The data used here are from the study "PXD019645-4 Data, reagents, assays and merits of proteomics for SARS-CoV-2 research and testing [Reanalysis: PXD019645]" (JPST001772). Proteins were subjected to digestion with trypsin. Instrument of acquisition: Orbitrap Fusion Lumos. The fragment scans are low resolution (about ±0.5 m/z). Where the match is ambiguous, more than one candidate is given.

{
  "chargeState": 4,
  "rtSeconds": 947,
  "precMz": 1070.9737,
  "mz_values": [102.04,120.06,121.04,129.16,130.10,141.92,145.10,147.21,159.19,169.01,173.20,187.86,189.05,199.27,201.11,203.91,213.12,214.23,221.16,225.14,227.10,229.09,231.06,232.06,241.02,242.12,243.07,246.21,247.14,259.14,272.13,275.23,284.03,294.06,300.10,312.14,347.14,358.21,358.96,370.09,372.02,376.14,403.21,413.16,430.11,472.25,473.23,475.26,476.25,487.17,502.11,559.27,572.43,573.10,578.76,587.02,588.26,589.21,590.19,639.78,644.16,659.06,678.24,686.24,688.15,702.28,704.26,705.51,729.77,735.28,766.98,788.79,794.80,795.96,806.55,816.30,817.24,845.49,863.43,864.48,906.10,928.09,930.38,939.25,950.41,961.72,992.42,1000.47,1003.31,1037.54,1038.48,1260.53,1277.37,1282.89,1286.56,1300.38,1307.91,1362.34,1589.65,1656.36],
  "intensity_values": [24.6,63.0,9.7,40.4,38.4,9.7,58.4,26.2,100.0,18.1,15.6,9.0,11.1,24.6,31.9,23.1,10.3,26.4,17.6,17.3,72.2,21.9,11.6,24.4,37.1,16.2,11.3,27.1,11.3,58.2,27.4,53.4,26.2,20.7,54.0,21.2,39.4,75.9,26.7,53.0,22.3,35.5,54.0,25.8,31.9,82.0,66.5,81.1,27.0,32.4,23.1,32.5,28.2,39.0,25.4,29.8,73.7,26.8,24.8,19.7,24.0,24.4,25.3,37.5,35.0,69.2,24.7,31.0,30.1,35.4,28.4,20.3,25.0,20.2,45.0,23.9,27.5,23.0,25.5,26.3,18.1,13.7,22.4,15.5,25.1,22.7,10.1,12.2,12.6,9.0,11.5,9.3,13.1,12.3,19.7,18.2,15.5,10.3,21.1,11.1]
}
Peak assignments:
- Imm-F, 120.06
- y1-H2O, 129.16
- b2, 145.10
- y1, 147.21
- Imm-W, 159.19
- b3, 232.06
- y2, 275.23
- b5, 376.14
- y4, 475.26
- y4 isotope, 476.25
- y5, 588.26
- y5 isotope, 589.21
- y6, 735.28
- y7, 806.55
- b9-H2O, 816.30
- y8-H2O, 845.49
- y8, 863.43
- y9, 950.41
- y10, 1037.54
- y23++ or b23++, 1282.89
Best candidate: SGSGSIDDDRDSLPEWC(cam)LEDAEEEMGTFDSSGAFLSLKK
Assignment confidence: 99%
Other candidates: nothing close
Chemical formula: C180H274N46O71S2; Precursor mass error: -0.7 ppm